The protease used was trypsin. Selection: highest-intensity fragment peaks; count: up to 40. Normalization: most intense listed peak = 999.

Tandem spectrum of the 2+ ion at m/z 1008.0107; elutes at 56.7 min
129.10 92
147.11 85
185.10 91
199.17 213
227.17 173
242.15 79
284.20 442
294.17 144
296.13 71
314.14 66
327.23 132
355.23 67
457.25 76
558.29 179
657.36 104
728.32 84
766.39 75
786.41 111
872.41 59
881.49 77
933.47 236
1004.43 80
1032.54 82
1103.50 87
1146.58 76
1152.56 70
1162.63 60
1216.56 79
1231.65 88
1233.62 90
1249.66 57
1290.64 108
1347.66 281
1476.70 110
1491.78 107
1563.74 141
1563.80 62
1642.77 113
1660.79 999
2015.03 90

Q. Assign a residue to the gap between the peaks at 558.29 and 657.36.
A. The residue mass of valine (V) is 99.07, which matches the gap of 99.07.

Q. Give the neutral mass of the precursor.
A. Subtract 1.00728 from the m/z and multiply the result by 2: 2014.007 Da.

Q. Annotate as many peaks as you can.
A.
1660.79 y15+
284.20 b3+
1347.66 y12+
933.47 y7+
558.29 y4+
1563.74 y14+
1642.77 y15-H2O+
786.41 y6+
1476.70 y13+
1290.64 y11+
657.36 y5+
2015.03 prec+
1233.62 y10+
1032.54 y8+
242.15 internal LGA
457.25 y3+
1146.58 y9+
355.23 b4+

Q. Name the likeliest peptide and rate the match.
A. LLGAPSEGGSNVFEVTYFK
Conf.: confident, 99%
Likely interfering peptide: APEALFHPSVLSLEAAGIDQTTYNSIM[Oxidation]K/3 at m/z 1007.17, with b7+ 766.39, y7+ 872.41, b11+ 1162.63, y10+ 1216.56, b12+ 1249.66, b14+ 1491.78